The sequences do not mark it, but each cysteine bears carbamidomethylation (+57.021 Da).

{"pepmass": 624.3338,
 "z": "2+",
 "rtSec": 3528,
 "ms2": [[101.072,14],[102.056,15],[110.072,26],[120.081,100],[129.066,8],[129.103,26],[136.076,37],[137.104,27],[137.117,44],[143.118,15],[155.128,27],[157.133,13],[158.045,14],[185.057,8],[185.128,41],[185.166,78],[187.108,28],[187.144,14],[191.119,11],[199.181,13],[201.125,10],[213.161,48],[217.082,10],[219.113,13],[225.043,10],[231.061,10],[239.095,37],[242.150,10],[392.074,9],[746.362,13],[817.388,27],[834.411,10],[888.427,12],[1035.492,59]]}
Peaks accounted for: internal AG-CO = 101.07 | imm(F) = 120.08 | internal AG = 129.07 | y1+ = 185.13 | a2+ = 185.17 | internal FA-CO = 191.12 | b2+ = 213.16 | internal FA = 219.11 | y2+ = 242.15 | y6+ = 746.36 | y7+ = 817.39 | y8+ = 888.43 | y9+ = 1035.49
Leading candidate: IVFAAGNFWGR(+10.01)
Reliability: 99%
Lower-ranked matches: -
Elemental formula: C54[13C]6H84N12[15N]4O13
Error: +3.5 ppm
Matched intensity: 52%
From protein: Ornithine aminotransferase, mitochondrial (OAT, P04181)
Protein positions: 170-180
Stretches of unproven order: I1-V2, G6-W9

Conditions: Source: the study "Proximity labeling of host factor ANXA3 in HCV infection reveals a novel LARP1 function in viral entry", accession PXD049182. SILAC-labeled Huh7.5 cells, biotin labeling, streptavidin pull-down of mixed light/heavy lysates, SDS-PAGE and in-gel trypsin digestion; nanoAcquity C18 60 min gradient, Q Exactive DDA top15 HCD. Sample details: organism: Homo sapiens; hepatitis C virus; strain: Huh7.5; material: cell lysate streptavidin pull-down; extract: biotinylated proteins, streptavidin enrichment, in-gel trypsin digest. The peptides come from proteins digested with trypsin. MS2 spectra: HCD, acquired on Q Exactive.